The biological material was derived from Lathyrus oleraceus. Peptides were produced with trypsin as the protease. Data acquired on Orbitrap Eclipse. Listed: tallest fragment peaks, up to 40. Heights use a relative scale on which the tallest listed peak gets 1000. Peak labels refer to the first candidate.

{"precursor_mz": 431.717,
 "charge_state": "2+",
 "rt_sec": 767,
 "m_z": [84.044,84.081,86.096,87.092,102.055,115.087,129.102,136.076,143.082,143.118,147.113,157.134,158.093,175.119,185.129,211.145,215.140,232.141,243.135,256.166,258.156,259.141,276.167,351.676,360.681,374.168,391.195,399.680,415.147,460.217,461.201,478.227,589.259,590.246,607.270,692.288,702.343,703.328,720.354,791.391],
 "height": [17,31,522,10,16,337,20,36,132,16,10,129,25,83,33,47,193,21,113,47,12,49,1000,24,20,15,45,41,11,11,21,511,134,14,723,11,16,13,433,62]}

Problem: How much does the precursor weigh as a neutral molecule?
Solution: Neutral mass = 2 × (m/z − 1.00728) = 861.419 Da.

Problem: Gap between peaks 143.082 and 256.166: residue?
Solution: The gap equals 113.084 and corresponds to leucine or isoleucine (L/I), which has a residue mass of 113.084.

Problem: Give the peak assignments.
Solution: 84.044 [immonium E-H2O], 86.096 [immonium L/I], 102.055 [immonium E], 115.087 [a2], 143.082 [b2], 157.134 [int. AL-CO], 158.093 [y1-NH3], 175.119 [y1], 185.129 [int. AL], 215.140 [int. LE-CO], 243.135 [int. LE], 256.166 [b3], 258.156 [y2-H2O], 259.141 [y2-NH3], 276.167 [y2], 351.676 [y6-H2O++], 360.681 [y6++], 374.168 [y3-NH3], 391.195 [y3], 460.217 [y4-H2O], 461.201 [y4-NH3], 478.227 [y4], 589.259 [y5-H2O], 590.246 [y5-NH3], 607.270 [y5], 702.343 [y6-H2O], 703.328 [y6-NH3], 720.354 [y6], 791.391 [y7]

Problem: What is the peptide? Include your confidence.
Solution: {"AALESDTR": "99%"}

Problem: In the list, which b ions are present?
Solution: b2 and b3.

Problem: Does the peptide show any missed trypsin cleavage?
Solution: None.